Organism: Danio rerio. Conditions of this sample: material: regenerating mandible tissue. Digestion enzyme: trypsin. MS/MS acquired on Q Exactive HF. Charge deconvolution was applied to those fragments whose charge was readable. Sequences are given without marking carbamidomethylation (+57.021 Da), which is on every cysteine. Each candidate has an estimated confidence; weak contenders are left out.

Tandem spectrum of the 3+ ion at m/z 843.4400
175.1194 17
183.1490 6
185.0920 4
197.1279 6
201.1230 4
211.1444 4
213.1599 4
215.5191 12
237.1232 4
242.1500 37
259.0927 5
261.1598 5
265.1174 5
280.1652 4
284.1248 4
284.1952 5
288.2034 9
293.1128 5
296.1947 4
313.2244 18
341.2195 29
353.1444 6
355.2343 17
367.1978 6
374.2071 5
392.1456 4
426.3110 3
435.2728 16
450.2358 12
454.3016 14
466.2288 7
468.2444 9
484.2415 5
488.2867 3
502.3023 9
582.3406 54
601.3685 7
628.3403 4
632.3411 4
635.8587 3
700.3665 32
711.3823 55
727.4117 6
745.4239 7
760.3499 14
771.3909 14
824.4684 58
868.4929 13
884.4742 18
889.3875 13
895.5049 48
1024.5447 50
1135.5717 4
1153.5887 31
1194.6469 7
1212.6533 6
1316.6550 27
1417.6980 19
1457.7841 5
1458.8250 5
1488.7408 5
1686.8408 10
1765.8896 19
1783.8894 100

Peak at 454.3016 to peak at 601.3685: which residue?
The match is phenylalanine (F): gap 147.0669, residue mass 147.0684.

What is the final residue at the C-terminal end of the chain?
R = arginine.

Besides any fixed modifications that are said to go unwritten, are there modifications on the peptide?
No modifications to list.

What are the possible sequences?
VAAVIFGSPPTATYEEALEFFLR (secure)

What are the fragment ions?
y1 (175.12), y2 (288.20), y3 (435.27), y4 (582.34), y5 (711.38), y6 (824.47), y7 (895.50), y8 (1024.54), y9 (1153.59), y10 (1316.66), y11 (1417.70), y12 (1488.74), y14 (1686.84), y15 (1783.89), b3 (242.15), b4 (341.22), b5 (454.30), b6 (601.37), b8 (745.42), b13 (1212.65), y9-H2O (1135.57), y15-H2O (1765.89), b8-H2O (727.41), b13-H2O (1194.65), a4 (313.22), a5 (426.31), int(SP) (185.09), int(VI) (213.16), int(TY-CO) (237.12), int(EE) (259.09), int(IF) (261.16), int(TY) (265.12), int(AVI) (284.20), int(YE) (293.11), int(AAVI) (355.23), int(PPTA) (367.20), int(PPTAT) (468.24)

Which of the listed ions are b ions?
b3, b4, b5, b6, b8 and b13.

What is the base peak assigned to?
The annotation at m/z 1783.8894 is y15, which stands for the last 15 residues (PPTATYEEALEFFLR), charge 1+.

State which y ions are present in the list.
y1, y2, y3, y4, y5, y6, y7, y8, y9, y10, y11, y12, y14 and y15.

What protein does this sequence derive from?
Regulator of microtubule dynamics protein 1 (rmdn1, A7MBU4), residues 211 to 233.